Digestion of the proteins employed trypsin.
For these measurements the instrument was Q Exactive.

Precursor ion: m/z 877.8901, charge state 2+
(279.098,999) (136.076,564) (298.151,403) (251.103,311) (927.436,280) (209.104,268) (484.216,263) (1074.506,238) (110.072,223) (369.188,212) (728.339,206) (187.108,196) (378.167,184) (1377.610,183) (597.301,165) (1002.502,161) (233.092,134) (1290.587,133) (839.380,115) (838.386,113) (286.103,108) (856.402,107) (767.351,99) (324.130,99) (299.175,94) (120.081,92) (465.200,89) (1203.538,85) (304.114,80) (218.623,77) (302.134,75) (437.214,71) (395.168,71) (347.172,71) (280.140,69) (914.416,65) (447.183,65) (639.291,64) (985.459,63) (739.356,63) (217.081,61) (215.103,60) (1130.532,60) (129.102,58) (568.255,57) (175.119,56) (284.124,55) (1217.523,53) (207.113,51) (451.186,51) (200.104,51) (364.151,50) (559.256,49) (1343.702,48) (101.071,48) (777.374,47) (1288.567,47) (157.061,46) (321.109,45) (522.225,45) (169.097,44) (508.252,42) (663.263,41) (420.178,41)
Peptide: YDVSSEFAQMLDAHAA
Probability correct: 99%
Other possibilities: none
Formula: C76H111N19O27S
Monoisotopic mass: 1753.7618 Da
Mass error: +2.2 ppm
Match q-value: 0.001
Observed mass: 1753.766 Da
Peptide ends: one end was not made by the enzyme
Interpreted peaks:
(279.098,999)(b2) (136.076,564)(imm Y) (298.151,403)(y3) (251.103,311)(a2) (927.436,280)(y9) (209.104,268)(int(AH)) (484.216,263)(y5) (1074.506,238)(y10) (110.072,223)(imm H) (369.188,212)(y4) (728.339,206)(y7) (187.108,196)(int(VS)) (378.167,184)(b3) (1377.610,183)(y13) (597.301,165)(y6) (1002.502,161)(n/a) (233.092,134)(n/a) (1290.587,133)(y12) (839.380,115)(y8-NH3) (838.386,113)(y8-H2O) (286.103,108)(int(SSE-H2O)) (856.402,107)(y8) (767.351,99)(n/a) (324.130,99)(int(DAH)) (299.175,94)(n/a) (120.081,92)(imm F) (465.200,89)(b4) (1203.538,85)(y11) (304.114,80)(int(SSE)) (218.623,77)(n/a) (302.134,75)(int(DVS)) (437.214,71)(int(LDAH)) (395.168,71)(int(DAHA)) (347.172,71)(int(FAQ)) (280.140,69)(y3-H2O) (914.416,65)(n/a) (447.183,65)(b4-H2O) (639.291,64)(n/a) (985.459,63)(n/a) (739.356,63)(n/a) (217.081,61)(int(SE)) (215.103,60)(int(DV)) (1130.532,60)(n/a) (129.102,58)(n/a) (568.255,57)(n/a) (175.119,56)(n/a) (284.124,55)(int(DVS-H2O)) (1217.523,53)(n/a) (207.113,51)(n/a) (451.186,51)(int(SSEF)) (200.104,51)(int(AQ)) (364.151,50)(int(SEF)) (559.256,49)(n/a) (1343.702,48)(n/a) (101.071,48)(imm Q) (777.374,47)(n/a) (1288.567,47)(n/a) (157.061,46)(n/a) (321.109,45)(n/a) (522.225,45)(n/a) (169.097,44)(int(VS-H2O)) (508.252,42)(n/a) (663.263,41)(b6-H2O) (420.178,41)(n/a)